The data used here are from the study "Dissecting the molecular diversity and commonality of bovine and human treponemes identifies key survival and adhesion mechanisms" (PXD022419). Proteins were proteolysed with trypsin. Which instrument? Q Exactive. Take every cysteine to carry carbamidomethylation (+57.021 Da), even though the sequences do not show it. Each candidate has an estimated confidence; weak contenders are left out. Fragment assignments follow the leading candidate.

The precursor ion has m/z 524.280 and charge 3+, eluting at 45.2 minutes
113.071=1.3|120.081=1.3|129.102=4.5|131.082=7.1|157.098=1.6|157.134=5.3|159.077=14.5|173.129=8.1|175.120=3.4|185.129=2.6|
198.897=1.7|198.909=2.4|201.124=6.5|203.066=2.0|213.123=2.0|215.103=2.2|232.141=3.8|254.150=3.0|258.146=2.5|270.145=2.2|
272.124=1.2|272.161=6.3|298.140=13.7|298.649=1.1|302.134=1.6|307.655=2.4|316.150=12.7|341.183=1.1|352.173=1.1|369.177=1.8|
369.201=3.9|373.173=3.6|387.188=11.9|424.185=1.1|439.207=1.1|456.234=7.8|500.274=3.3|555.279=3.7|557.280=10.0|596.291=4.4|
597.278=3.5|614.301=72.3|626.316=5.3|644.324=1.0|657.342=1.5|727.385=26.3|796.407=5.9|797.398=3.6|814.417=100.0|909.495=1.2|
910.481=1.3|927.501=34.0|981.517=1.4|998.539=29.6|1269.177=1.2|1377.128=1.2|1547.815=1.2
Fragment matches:
m/z 175.120: y1+
m/z 232.141: y2+
m/z 369.201: y3+
m/z 456.234: y4+
m/z 557.280: y5+
m/z 614.301: y6+
m/z 307.655: y6++
m/z 727.385: y7+
m/z 814.417: y8+
m/z 927.501: y9+
m/z 998.539: y10+
m/z 657.342: y13++
m/z 159.077: b2+
m/z 258.146: b3+
m/z 373.173: b4+
m/z 644.324: b7+
m/z 352.173: y3-NH3+
m/z 439.207: y4-NH3+
m/z 596.291: y6-H2O+
m/z 597.278: y6-NH3+
m/z 298.649: y6-H2O++
m/z 796.407: y8-H2O+
m/z 797.398: y8-NH3+
m/z 909.495: y9-H2O+
m/z 910.481: y9-NH3+
m/z 981.517: y10-NH3+
m/z 555.279: b6-H2O+
m/z 626.316: b7-H2O+
m/z 131.082: a2+
m/z 129.102: int. GV-CO
m/z 157.098: int. GV
m/z 157.134: int. LA-CO
m/z 173.129: int. SL-CO
m/z 185.129: int. LA
m/z 201.124: int. SL
m/z 203.066: int. DS
m/z 215.103: int. VD
m/z 254.150: int. SLA-H2O
m/z 272.124: int. GVD
m/z 272.161: int. SLA
m/z 298.140: int. DSL-H2O
m/z 302.134: int. VDS
m/z 316.150: int. DSL
m/z 387.188: int. DSLA
First choice: TGVDSLAISIGTSHGR - 99%
Modifications: none | Intensity explained: 95% | Source protein: Class II fructose-1,6-bisphosphate aldolase (fba, A0A0B7GVL6) | Neutral mass: 1569.818 Da | Residues the ladder does not order: T1-G2, S5-L6